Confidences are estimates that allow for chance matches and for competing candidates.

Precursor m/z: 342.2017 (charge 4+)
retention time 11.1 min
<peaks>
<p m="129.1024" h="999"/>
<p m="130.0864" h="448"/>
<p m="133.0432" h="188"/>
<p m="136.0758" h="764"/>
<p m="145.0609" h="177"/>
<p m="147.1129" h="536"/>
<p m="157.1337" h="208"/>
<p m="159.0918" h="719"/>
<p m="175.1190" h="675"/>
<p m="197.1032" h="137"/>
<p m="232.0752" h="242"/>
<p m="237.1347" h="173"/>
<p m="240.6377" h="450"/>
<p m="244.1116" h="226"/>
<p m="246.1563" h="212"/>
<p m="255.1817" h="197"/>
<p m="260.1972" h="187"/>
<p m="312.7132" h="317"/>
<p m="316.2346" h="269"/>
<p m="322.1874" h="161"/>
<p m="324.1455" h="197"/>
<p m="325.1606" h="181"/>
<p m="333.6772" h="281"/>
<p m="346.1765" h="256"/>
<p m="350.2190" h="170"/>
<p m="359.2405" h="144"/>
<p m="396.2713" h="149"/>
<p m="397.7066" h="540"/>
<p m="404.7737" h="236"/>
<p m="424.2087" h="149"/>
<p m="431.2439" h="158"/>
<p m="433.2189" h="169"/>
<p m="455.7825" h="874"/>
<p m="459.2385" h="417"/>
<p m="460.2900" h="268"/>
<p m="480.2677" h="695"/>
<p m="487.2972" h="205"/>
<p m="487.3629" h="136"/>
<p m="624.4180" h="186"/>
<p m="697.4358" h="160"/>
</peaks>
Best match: GSGNLEAIHVIKK [90%]
Chemical formula: C60H104N18O18
Monoisotopic mass: 1364.7776 Da
Precursor mass error: +0.1 ppm
Cleavages seen: 5 of 12
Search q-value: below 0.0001
Protein match: T-complex protein 1 subunit beta (Cct2, P80314)
Taxon: Mus musculus
Precursor neutral mass: 1364.778 Da
Assignments:
129.1024	y1-H2O
147.1129	y1
130.0864	y1-NH3
312.7132	y5^2
460.2900	y8-H2O^2
404.7737	y7^2
624.4180	y5
145.0609	b2
487.3629	y4

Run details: The material is from Mus musculus. Sample details: material: chromatoid body from testis; genotype: control (Smg6 floxed, Ngn3-Cre negative); extract: DDX4 immunoprecipitation (chromatoid body isolation). Proteins were proteolysed with trypsin. Instrument: LTQ Orbitrap Elite (fragmentation by HCD).